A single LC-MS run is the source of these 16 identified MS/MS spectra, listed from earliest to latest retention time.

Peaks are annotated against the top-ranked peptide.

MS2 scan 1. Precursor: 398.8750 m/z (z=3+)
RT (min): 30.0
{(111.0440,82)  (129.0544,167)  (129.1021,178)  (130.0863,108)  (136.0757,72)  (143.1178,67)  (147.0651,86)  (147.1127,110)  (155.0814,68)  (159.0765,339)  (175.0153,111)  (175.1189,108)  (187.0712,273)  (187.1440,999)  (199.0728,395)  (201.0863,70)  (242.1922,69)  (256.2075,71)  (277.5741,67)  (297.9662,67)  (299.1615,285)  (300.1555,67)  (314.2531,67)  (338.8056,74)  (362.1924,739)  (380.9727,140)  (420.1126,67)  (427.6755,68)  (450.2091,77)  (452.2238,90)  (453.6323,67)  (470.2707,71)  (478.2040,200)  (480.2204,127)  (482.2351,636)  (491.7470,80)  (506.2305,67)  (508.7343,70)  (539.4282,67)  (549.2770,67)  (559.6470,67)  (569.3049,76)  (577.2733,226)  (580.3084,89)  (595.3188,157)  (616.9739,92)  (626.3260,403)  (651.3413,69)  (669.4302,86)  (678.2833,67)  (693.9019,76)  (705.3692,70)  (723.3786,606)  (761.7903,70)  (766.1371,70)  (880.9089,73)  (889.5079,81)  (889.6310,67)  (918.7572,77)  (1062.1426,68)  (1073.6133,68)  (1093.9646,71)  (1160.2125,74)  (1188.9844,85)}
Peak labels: 147.1127 y1 +K, 569.3049 y5, 723.3786 y7 +PG, 362.1924 y7^2, 129.1021 y1-H2O, 130.0863 y1-NH3, 705.3692 y7-H2O, 482.2351 y10-NH3^2, 187.1440 a2, 300.1555 internal LDA, 478.2040 internal PGGEH, 577.2733 internal PGGEHV
Candidate: TLDAAPGGEHVK
P(correct): 90%
PTMs: none
Matched intensity: 42%
Cleavages seen: 3 of 11
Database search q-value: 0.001

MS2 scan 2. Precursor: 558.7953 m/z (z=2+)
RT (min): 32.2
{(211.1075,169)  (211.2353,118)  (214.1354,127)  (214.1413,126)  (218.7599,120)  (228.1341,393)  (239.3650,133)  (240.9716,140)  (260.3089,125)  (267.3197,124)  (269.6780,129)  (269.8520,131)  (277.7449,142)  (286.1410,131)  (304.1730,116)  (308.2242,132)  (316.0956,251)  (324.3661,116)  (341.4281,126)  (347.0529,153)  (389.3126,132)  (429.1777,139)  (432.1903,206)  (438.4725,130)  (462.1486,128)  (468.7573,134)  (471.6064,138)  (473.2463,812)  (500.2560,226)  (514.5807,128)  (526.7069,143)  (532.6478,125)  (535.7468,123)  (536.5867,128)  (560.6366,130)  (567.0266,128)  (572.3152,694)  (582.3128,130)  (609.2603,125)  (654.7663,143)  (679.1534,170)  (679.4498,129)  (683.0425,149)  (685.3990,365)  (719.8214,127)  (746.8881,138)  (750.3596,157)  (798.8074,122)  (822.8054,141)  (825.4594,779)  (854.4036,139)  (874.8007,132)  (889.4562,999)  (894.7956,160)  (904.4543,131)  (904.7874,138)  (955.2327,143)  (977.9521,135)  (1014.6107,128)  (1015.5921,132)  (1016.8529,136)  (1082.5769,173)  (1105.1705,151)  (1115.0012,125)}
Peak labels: 473.2463 y5, 572.3152 y6 +V, 685.3990 y7 +I, 889.4562 y9 +GM(ox), 228.1341 b2 +VQ, 432.1903 b4 +GM(ox), 825.4594 y9-CH4SO, 500.2560 y10-H2O^2, 211.1075 b2-NH3
Candidate: VQGM(ox)IVGGSPR
P(correct): 90%
PTMs: oxidation on M4
Matched intensity: 38%
Cleavages seen: 4 of 10
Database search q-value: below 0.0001

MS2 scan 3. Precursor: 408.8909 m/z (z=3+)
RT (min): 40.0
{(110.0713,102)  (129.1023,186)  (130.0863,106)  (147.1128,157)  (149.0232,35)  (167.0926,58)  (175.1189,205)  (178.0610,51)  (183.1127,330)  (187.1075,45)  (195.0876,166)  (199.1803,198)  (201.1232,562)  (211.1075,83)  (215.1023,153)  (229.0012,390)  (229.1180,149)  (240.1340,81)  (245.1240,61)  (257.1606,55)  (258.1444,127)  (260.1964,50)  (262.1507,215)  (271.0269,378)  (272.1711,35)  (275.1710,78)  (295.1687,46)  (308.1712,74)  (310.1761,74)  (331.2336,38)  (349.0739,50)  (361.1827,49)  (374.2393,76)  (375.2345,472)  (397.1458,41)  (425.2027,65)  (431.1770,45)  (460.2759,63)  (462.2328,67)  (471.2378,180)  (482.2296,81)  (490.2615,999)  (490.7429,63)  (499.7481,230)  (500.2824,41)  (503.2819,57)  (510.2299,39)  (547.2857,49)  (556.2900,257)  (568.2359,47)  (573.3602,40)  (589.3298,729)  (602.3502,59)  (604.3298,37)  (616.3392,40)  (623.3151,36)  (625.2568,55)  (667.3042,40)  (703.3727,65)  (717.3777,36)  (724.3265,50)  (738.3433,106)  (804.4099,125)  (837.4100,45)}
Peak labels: 147.1128 y1 +K, 275.1710 y2 +Q, 374.2393 y3 +V, 503.2819 y4 +E, 602.3502 y5 +V, 717.3777 y6 +D, 804.4099 y7 +S, 471.2378 y8^2 +H, 499.7481 y9^2 +G, 556.2900 y10^2 +L, 623.3151 b6, 129.1023 y1-H2O, 130.0863 y1-NH3, 257.1606 y2-H2O, 258.1444 y2-NH3, 462.2328 y8-H2O^2, 490.7429 y9-H2O^2, 547.2857 y10-H2O^2, 199.1803 a2, 308.1712 internal LGH, 397.1458 internal GHSD, 431.1770 internal SDVE, 110.0713 H immonium
Candidate: LLGHSDVEVQK
P(correct): 99%
PTMs: none
Matched intensity: 28%
Cleavages seen: 10 of 10
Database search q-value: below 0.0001

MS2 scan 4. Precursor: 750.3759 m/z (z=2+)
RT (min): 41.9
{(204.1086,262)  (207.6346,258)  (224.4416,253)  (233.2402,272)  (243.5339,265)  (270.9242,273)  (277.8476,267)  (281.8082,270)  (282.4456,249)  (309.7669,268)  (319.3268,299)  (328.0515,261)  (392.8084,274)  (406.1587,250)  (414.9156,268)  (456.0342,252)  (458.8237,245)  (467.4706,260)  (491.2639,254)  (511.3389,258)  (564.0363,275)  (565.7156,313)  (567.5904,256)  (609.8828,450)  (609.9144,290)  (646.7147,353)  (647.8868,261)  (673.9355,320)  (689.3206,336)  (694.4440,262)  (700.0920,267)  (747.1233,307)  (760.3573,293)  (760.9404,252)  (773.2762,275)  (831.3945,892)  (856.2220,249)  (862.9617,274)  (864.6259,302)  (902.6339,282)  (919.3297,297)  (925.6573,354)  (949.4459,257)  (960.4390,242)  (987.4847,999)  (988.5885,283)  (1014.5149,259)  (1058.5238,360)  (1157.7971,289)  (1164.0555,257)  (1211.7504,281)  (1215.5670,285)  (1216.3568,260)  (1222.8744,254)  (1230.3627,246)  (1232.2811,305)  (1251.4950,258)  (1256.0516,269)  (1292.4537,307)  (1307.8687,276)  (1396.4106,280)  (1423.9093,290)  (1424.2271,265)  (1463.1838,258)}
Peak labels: 689.3206 y6, 760.3573 y7 +A, 831.3945 y8 +A, 987.4847 y10 +GV, 1058.5238 y11 +A
Candidate: ALEQAGVAAGAEQER
P(correct): 90%
PTMs: none
Matched intensity: 15%
Cleavages seen: 5 of 14
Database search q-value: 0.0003

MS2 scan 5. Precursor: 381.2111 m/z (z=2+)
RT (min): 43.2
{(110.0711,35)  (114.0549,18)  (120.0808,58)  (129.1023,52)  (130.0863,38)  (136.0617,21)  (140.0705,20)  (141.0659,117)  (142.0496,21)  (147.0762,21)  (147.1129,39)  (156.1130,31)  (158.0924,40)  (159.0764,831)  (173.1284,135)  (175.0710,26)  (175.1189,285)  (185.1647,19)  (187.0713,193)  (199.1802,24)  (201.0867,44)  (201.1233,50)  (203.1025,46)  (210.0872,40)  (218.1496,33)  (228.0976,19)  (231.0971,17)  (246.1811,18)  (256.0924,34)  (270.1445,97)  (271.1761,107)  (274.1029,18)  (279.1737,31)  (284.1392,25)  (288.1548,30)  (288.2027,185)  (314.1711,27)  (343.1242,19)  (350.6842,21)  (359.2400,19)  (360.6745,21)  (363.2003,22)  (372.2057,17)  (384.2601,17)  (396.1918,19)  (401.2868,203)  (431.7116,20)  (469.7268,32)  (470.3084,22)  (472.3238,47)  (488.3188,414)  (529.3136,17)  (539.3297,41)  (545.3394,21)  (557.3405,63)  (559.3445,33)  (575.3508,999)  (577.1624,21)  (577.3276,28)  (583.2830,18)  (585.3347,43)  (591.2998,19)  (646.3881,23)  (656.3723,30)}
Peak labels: 175.1189 y1 +R, 288.2027 y2 +I, 401.2868 y3 +L, 488.3188 y4 +S, 575.3508 y5 +S, 646.3881 y6 +A, 187.0713 b2 +DA, 274.1029 b3 +S, 158.0924 y1-NH3, 271.1761 y2-NH3, 384.2601 y3-NH3, 470.3084 y4-H2O, 557.3405 y5-H2O, 279.1737 y5-H2O^2, 256.0924 b3-H2O, 343.1242 b4-H2O, 159.0764 a2, 372.2057 precursor-H2O^2, 147.0762 internal SS-CO, 173.1284 internal SL-CO, 175.0710 internal SS, 201.1233 internal SL, 270.1445 internal SSL-H2O, 288.1548 internal SSL
Candidate: DASSLIR
P(correct): 99%
PTMs: none
Matched intensity: 76%
Cleavages seen: 6 of 6

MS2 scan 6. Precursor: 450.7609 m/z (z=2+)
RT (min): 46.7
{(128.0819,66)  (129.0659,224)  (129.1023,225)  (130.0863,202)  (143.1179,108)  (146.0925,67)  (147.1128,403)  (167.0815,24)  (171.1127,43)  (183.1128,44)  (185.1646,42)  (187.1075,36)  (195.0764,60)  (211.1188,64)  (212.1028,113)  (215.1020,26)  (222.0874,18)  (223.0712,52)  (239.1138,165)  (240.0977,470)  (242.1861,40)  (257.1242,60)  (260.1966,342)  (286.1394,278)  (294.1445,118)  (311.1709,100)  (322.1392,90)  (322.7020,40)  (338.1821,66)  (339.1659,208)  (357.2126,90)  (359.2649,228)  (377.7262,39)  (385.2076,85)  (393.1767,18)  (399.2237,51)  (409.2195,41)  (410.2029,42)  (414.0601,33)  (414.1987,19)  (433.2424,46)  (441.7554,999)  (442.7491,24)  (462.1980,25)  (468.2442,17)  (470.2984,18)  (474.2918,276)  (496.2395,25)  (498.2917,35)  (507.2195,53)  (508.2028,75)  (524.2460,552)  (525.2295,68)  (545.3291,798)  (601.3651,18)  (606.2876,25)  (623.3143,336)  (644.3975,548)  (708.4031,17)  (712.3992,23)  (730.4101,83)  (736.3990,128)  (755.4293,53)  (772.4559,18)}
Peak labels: 147.1128 y1 +K, 260.1966 y2 +L, 359.2649 y3 +V, 474.2918 y4 +D, 545.3291 y5 +A, 644.3975 y6 +V, 322.7020 y6^2, 772.4559 y7 +Q, 257.1242 b2 +QQ, 129.1023 y1-H2O, 130.0863 y1-NH3, 242.1861 y2-H2O, 755.4293 y7-NH3, 377.7262 y7-H2O^2, 239.1138 b2-H2O, 240.0977 b2-NH3, 338.1821 b3-H2O, 339.1659 b3-NH3, 409.2195 b4-H2O, 410.2029 b4-NH3, 524.2460 b5-H2O, 525.2295 b5-NH3, 623.3143 b6-H2O, 736.3990 b7-H2O, 441.7554 precursor-H2O^2, 143.1179 internal VA-CO, 171.1127 internal VA, 187.1075 internal DV-CO, 215.1020 internal DV, 286.1394 internal VAD, 385.2076 internal VADV, 399.2237 internal ADVL, 414.1987 internal QVAD
Candidate: QQVADVLK
P(correct): 99%
PTMs: none
Matched intensity: 80%
Cleavages seen: 7 of 7
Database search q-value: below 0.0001

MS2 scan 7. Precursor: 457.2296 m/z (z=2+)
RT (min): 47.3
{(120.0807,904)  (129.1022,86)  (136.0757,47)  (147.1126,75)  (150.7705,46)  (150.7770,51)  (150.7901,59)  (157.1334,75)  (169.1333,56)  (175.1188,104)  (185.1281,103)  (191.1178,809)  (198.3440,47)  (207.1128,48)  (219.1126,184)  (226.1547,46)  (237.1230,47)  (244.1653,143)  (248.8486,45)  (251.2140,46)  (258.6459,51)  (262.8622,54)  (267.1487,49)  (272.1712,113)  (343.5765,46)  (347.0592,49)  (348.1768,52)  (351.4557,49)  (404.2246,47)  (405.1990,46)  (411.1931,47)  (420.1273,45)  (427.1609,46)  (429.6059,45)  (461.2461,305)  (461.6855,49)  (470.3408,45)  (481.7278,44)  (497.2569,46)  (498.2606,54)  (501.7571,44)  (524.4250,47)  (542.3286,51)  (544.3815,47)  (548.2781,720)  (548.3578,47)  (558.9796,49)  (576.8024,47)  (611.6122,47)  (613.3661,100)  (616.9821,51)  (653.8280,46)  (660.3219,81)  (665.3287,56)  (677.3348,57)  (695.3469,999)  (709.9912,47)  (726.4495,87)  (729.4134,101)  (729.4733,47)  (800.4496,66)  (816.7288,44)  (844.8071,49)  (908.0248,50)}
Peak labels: 175.1188 y1 +R, 404.2246 y3 +TQ, 461.2461 y4 +G, 548.2781 y5 +S, 695.3469 y6 +F, 348.1768 y6^2, 219.1126 b2 +AF, 677.3348 y6-H2O, 191.1178 a2, 120.0807 F immonium
Candidate: AFFSGTQR
P(correct): 99%
PTMs: none
Matched intensity: 57%
Cleavages seen: 5 of 7
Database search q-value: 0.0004

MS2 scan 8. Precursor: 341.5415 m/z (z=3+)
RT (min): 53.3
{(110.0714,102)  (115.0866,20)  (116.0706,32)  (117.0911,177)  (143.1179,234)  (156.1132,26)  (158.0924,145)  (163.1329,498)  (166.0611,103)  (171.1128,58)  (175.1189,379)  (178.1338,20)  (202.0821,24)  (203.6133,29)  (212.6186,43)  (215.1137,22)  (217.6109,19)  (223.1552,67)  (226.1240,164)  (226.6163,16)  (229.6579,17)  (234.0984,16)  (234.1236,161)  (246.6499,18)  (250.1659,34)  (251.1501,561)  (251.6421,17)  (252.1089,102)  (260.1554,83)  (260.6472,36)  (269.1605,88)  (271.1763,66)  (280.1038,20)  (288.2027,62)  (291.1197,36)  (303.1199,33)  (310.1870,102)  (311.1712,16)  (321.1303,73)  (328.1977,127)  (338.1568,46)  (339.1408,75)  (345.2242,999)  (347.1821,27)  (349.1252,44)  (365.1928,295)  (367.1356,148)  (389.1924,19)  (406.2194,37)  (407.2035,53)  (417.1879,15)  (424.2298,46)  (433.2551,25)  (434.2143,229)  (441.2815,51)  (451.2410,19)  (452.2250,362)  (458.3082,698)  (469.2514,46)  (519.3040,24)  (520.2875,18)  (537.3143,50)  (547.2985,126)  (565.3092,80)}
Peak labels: 175.1189 y1 +R, 288.2027 y2 +I, 345.2242 y3 +G, 458.3082 y4 +I, 229.6579 y4^2, 251.1501 b2 +IH, 365.1928 b3 +N, 452.2250 b4 +S, 226.6163 b4^2, 565.3092 b5 +I, 158.0924 y1-NH3, 271.1763 y2-NH3, 328.1977 y3-NH3, 441.2815 y4-NH3, 347.1821 b3-H2O, 434.2143 b4-H2O, 217.6109 b4-H2O^2, 547.2985 b5-H2O, 223.1552 a2, 424.2298 a4, 537.3143 a5, 143.1179 internal IG-CO, 171.1128 internal IG, 202.0821 internal NS, 252.1089 internal HN, 321.1303 internal HNS-H2O, 339.1408 internal HNS, 110.0714 H immonium
Candidate: IHNSIIGIR
P(correct): 99%
PTMs: none
Matched intensity: 69%
Cleavages seen: 7 of 8
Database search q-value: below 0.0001

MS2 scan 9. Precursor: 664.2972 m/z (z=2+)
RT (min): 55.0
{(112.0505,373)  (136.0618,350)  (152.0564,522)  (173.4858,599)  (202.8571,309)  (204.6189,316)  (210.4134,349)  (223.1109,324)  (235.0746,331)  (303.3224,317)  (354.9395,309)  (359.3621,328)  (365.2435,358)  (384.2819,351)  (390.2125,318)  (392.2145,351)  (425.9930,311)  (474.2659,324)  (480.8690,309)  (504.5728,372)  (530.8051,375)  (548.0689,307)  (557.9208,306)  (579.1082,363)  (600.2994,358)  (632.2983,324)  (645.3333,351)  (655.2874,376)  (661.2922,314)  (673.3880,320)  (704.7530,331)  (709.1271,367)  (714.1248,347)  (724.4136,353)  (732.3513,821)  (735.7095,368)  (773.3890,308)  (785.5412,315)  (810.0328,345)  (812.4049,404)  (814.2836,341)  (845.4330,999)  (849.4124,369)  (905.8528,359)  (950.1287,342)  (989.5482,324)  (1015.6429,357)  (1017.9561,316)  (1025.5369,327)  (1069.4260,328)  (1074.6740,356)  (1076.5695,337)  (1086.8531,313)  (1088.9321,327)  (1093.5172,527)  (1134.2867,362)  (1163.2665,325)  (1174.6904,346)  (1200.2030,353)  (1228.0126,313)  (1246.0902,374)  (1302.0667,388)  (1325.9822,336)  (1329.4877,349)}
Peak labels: 474.2659 y4, 732.3513 y6 +EE, 845.4330 y7 +I, 1093.5172 y9 +TM(ox), 235.0746 b2 +SM(ox), 632.2983 precursor-CH4SO^2, 655.2874 precursor-H2O^2
Candidate: SM(ox)TM(ox)IEEDLAR
P(correct): 90%
PTMs: oxidation on M2 and oxidation on M4
Matched intensity: 16%
Cleavages seen: 4 of 10
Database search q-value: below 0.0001

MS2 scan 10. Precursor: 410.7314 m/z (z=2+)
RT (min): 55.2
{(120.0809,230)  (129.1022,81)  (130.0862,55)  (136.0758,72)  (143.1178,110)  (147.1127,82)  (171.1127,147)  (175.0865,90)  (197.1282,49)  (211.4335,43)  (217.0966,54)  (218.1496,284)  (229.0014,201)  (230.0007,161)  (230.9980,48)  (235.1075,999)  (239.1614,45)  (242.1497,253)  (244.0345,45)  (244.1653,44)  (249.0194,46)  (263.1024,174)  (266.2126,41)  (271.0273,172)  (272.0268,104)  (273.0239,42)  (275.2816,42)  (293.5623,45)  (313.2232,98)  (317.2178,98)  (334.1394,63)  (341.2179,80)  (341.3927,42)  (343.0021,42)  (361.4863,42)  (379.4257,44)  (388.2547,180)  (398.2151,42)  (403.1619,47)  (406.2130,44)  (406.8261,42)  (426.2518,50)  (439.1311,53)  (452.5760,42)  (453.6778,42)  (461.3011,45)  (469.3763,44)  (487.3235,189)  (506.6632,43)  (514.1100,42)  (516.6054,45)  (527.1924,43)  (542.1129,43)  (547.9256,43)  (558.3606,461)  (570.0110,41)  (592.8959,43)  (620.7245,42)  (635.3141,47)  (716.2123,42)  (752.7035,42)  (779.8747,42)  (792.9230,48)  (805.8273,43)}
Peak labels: 147.1127 y1 +K, 218.1496 y2 +A, 317.2178 y3 +V, 388.2547 y4 +A, 487.3235 y5 +V, 244.1653 y5^2, 558.3606 y6 +A, 263.1024 b2 +DF, 334.1394 b3 +A, 129.1022 y1-H2O, 130.0862 y1-NH3, 235.1075 a2, 143.1178 internal AV-CO, 171.1127 internal AV, 242.1497 internal AVA, 341.2179 internal AVAV, 120.0809 F immonium
Candidate: DFAVAVAK
P(correct): 99%
PTMs: none
Matched intensity: 57%
Cleavages seen: 6 of 7
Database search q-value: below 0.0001

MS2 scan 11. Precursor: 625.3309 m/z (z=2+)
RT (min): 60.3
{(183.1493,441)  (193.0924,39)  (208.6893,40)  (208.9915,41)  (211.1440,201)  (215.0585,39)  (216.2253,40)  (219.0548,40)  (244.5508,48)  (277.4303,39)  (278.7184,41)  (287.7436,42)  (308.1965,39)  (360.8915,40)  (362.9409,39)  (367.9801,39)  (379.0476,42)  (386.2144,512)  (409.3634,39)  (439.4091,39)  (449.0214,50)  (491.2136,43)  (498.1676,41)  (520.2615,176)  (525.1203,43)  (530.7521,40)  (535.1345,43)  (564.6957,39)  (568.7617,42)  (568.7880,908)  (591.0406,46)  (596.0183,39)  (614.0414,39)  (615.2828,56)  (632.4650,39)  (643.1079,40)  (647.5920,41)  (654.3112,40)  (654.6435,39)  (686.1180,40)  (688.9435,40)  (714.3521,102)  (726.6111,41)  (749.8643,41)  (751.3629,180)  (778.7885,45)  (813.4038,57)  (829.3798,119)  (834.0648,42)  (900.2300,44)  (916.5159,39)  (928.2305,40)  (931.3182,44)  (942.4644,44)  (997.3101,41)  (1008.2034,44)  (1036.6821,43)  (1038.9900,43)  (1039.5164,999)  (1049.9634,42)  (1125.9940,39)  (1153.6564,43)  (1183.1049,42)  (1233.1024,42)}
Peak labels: 386.2144 y3 +PNR, 615.2828 y5 +ND, 714.3521 y6 +V, 829.3798 y7 +D, 942.4644 y8 +I, 1039.5164 y9 +P, 520.2615 y9^2, 568.7880 y10^2 +P, 211.1440 b2 +LP, 308.1965 b3 +P, 183.1493 a2, 654.3112 internal PIDVND
Candidate: LPPIDVNDPNR
P(correct): 99%
PTMs: none
Matched intensity: 61%
Cleavages seen: 7 of 10
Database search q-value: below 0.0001

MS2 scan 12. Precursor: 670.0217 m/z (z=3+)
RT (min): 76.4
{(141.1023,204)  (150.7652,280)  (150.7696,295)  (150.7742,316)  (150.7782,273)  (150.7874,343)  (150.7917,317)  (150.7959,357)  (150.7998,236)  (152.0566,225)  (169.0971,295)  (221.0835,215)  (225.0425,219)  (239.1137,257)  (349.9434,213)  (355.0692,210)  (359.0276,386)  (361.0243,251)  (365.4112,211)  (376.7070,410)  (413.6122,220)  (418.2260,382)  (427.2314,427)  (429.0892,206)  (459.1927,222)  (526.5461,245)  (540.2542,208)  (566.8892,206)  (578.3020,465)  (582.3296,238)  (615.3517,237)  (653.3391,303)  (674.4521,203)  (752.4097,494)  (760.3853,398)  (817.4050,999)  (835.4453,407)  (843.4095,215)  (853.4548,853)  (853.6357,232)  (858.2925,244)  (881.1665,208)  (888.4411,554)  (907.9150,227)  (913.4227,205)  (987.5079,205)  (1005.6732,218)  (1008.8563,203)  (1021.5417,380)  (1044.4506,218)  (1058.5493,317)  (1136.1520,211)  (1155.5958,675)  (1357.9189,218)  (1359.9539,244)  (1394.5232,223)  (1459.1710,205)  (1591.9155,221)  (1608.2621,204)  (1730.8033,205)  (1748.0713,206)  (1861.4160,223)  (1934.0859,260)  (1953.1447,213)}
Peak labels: 760.3853 y7, 817.4050 y8 +G, 888.4411 y9 +A, 987.5079 y10 +V, 1058.5493 y11 +A, 1155.5958 y12 +P, 578.3020 y12^2, 239.1137 b2 +HT, 540.2542 b5 +PGF, 653.3391 b6 +I, 752.4097 b7 +V, 376.7070 b7^2, 853.4548 b8 +T, 427.2314 b8^2, 1021.5417 b10 +PA, 835.4453 b8-H2O, 418.2260 b8-H2O^2, 141.1023 internal PA-CO, 169.0971 internal PA, 615.3517 internal PGFIVT
Candidate: HTPGFIVTPAVAGPNDTVSK
P(correct): 99%
PTMs: none
Matched intensity: 45%
Cleavages seen: 10 of 19
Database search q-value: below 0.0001

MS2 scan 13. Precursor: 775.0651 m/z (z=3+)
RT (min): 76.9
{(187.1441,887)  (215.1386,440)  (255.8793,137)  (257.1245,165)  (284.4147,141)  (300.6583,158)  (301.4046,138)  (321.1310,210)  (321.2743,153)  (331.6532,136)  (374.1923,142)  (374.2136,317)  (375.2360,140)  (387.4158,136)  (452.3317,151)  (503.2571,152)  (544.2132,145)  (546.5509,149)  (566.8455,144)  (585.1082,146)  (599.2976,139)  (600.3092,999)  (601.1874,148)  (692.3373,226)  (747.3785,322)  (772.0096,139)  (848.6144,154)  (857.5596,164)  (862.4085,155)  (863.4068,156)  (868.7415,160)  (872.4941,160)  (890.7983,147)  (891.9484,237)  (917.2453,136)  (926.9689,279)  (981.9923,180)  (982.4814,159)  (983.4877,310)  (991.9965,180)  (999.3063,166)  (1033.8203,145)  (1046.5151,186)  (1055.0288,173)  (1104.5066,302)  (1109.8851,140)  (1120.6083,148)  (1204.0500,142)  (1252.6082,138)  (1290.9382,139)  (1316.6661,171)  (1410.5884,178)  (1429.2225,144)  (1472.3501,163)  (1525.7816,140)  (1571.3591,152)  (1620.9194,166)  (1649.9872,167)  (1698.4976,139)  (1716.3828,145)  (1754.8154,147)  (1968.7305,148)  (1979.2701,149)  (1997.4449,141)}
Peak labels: 374.2136 y4, 503.2571 y5 +E, 600.3092 y6 +P, 300.6583 y6^2, 747.3785 y7 +F, 374.1923 y7^2, 862.4085 y8 +D, 1104.5066 y10 +NQ, 1316.6661 y12 +LV, 926.9689 y18^2, 1055.0288 y20^2 +QQ, 215.1386 b2 +TL, 1120.6083 b11, 981.9923 y19-H2O^2, 982.4814 y19-NH3^2, 1046.5151 y20-NH3^2, 187.1441 a2, 257.1245 internal QQ, 863.4068 y8 M+1
Candidate: TLQQASGAHILVNQDFPEGAAR
P(correct): 90%
PTMs: none
Matched intensity: 44%
Cleavages seen: 10 of 21
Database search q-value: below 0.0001

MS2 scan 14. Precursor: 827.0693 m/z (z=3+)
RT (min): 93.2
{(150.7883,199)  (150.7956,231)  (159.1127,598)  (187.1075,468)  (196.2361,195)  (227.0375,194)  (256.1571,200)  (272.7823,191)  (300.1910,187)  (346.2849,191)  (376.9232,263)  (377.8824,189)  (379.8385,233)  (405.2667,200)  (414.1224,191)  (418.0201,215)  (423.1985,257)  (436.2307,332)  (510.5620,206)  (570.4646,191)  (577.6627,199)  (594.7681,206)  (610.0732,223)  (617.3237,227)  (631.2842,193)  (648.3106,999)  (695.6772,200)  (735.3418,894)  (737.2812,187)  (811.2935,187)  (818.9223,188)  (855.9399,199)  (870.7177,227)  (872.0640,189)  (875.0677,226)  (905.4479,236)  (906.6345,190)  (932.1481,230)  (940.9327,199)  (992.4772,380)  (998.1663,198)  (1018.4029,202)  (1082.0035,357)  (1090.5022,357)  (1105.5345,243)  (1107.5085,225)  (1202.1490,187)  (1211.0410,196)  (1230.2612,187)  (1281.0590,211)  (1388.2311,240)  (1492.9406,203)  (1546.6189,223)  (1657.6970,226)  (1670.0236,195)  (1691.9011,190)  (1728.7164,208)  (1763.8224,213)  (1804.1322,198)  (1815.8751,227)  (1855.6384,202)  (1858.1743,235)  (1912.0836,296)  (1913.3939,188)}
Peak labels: 436.2307 y3 +FNR, 648.3106 y5 +PD, 735.3418 y6 +S, 905.4479 y8 +GL, 992.4772 y9 +S, 1107.5085 y10 +D, 1090.5022 y19^2, 187.1075 b2 +SV, 300.1910 b3 +L, 631.2842 y5-NH3, 159.1127 a2, 423.1985 internal PSTH
Candidate: SVLPSTHPNYLYDSGLSPDFNR
P(correct): 90%
PTMs: none
Matched intensity: 32%
Cleavages seen: 8 of 21
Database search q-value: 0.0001

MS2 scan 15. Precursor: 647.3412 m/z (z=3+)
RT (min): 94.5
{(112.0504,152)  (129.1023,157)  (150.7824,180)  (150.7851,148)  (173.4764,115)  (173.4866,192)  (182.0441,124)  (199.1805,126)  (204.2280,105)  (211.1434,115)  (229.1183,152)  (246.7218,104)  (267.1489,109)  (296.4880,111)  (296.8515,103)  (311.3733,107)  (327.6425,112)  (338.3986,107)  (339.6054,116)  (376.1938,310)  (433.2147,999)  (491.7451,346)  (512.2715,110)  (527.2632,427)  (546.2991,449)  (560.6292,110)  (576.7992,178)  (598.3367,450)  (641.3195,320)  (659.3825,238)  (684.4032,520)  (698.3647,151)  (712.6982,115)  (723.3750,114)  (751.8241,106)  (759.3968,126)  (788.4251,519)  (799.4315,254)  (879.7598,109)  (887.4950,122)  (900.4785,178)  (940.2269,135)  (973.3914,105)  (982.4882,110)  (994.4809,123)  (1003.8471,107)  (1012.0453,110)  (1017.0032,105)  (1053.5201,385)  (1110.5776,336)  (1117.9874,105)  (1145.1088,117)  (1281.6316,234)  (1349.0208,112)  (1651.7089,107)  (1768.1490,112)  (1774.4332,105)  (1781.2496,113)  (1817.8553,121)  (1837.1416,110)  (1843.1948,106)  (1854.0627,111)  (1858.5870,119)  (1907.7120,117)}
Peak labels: 376.1938 y4, 433.2147 y5 +G, 546.2991 y6 +I, 659.3825 y7 +L, 788.4251 y8 +E, 887.4950 y9 +V, 982.4882 b9, 491.7451 b9^2, 1053.5201 b10 +A, 527.2632 b10^2, 576.7992 b11^2 +V, 1281.6316 b12 +E, 641.3195 b12^2
Candidate: NGLKPEDLDAVELIGGGSR
P(correct): 90%
PTMs: none
Matched intensity: 39%
Cleavages seen: 7 of 18
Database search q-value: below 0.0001

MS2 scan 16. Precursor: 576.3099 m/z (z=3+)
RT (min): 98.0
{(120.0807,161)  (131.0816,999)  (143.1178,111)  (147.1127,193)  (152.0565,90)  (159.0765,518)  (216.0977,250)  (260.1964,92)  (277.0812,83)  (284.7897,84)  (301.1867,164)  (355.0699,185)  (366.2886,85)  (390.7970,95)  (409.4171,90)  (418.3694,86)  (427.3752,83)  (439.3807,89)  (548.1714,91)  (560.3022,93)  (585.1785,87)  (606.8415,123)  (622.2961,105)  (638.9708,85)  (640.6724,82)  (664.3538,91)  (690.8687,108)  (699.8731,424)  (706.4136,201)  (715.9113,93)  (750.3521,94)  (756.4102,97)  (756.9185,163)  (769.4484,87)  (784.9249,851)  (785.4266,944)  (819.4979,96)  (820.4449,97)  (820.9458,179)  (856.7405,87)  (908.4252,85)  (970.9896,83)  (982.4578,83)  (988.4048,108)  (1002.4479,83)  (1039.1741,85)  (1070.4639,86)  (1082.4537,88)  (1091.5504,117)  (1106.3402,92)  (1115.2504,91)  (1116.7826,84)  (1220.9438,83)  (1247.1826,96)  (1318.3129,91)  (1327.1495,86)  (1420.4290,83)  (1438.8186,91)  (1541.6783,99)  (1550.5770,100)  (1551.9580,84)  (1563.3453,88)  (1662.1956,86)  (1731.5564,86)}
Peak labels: 147.1127 y1 +K, 260.1964 y2 +I, 706.4136 y6, 819.4979 y7 +I, 606.8415 y10^2 +HQQ, 664.3538 y11^2 +D, 699.8731 y12^2 +A, 756.4102 y13^2 +L, 784.9249 y14^2 +G, 820.4449 y15^2 +A, 159.0765 b2 +SA, 216.0977 b3 +G, 908.4252 b9, 690.8687 y12-H2O^2, 131.0816 a2, 120.0807 F immonium, 756.9185 y13^2 M+1, 785.4266 y14^2 M+1, 820.9458 y15^2 M+1
Candidate: SAGLADHQQILDAFIK
P(correct): 99%
PTMs: none
Matched intensity: 57%
Cleavages seen: 10 of 15
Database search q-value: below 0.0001

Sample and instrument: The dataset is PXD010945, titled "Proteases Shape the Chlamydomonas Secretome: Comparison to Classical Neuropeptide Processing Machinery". The sample was sourced from Chlamydomonas reinhardtii. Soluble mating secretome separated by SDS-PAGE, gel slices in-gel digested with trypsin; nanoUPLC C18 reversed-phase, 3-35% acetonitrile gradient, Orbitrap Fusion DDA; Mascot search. Sample conditions: material: soluble secretome of mating gametes; extract: SDS-PAGE gel slice, tryptic digest. The proteins were cleaved with trypsin. For these measurements the instrument was Orbitrap Fusion.